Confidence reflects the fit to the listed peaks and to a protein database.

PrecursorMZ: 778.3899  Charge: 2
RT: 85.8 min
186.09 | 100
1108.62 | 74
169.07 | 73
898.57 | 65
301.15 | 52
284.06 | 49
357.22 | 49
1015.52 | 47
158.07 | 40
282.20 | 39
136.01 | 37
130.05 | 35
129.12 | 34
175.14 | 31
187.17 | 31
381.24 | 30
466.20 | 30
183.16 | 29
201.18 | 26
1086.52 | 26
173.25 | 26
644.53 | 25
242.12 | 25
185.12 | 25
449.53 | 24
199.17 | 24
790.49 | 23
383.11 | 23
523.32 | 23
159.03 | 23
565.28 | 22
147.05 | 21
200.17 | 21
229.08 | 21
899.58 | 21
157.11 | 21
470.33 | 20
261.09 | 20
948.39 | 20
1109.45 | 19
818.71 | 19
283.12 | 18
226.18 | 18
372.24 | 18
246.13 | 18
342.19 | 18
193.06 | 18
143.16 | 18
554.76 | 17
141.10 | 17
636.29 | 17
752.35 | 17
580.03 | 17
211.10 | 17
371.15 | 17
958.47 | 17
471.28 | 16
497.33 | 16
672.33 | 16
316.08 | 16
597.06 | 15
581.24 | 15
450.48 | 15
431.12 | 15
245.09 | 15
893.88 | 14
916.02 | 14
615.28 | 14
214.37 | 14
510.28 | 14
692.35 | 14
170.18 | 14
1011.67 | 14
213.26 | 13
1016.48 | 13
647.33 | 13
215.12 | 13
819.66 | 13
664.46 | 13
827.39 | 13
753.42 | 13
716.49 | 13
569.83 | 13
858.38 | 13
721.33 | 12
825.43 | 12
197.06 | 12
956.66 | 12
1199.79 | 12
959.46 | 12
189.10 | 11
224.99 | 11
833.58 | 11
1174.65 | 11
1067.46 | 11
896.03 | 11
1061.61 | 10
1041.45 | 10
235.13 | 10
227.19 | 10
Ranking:
1. NADFPLPWSIMHK (99%)
Chemical formula: C73H106N18O18S | Precursor mass error: -0.0 ppm | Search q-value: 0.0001 | Observed mass: 1554.765 Da
Annotation: 129.12 is y1-H2O, 147.05 is y1, 158.07 is a2, 169.07 is b2-NH3, 186.09 is b2, 284.06 is b3-NH3 or y2, 301.15 is b3, 431.12 is b4-NH3, 510.28 is y4-H2O, 615.28 is y5, 898.57 is y7, 899.58 is y7 M+1, 1011.67 is y8, 1108.62 is y9, 1109.45 is y9 M+1

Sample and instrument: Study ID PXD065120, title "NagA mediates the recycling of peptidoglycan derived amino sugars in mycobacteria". Organism(s): Mycolicibacterium smegmatis. The sample: material: whole cells; medium: Middlebrook 7H9; time: mid-exponential phase (OD600 0.8); genotype: nagA deletion mutant. Peptides were generated by digestion with trypsin. Instrument | Orbitrap Fusion. Fragment tolerance: 0.5 m/z.